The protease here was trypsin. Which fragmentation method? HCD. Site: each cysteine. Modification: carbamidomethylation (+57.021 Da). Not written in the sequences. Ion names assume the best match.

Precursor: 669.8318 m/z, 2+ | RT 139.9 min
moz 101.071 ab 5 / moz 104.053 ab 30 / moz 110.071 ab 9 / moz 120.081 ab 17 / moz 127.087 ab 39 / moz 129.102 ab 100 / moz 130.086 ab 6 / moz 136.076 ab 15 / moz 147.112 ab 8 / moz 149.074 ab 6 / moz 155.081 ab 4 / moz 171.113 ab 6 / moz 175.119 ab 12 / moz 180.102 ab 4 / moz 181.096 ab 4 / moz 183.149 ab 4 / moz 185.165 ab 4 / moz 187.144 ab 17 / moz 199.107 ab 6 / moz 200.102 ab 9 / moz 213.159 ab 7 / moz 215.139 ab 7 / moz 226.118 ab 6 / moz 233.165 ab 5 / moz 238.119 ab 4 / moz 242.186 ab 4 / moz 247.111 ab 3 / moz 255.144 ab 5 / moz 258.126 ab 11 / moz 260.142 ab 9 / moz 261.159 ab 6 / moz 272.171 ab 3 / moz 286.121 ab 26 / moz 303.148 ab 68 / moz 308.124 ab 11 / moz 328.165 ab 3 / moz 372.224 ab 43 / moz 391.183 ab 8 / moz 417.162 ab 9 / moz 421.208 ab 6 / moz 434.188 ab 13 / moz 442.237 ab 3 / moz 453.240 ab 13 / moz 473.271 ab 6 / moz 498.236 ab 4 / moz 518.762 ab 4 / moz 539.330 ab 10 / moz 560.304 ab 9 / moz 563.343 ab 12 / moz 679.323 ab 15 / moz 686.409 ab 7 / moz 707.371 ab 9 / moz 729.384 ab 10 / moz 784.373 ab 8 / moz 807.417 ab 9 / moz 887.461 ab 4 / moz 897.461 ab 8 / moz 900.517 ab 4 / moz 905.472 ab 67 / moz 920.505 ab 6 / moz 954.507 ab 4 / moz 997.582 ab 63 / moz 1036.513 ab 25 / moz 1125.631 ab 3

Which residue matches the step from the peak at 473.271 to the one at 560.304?
The step is 87.033; serine (S) has residue mass 87.032 and matches it.

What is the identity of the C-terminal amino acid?
Lysine, i.e. K.

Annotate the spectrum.
y1-H2O 129.10, b2 303.15, y9 905.47, y4 372.22, int PG-CO 127.09, immonium M 104.05, b2-NH3 286.12, y10 1036.51, immonium F 120.08, y9²⁺ 453.24, b3 434.19, y7 707.37, b3-NH3 417.16, int KM 260.14, y6 560.30, y1 147.11, int PGA 226.12, int PT-CO 171.11, int PT 199.11, y1-NH3 130.09, y5 473.27, int PT-H2O 181.10, y9-H2O 887.46, y10²⁺ 518.76, int PG 155.08

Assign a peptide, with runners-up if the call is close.
- [+43.0058]-MKMPTFSTPGAK, 99%

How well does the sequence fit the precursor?
The calculated m/z comes out at 669.8309, for an error of +1.4 ppm.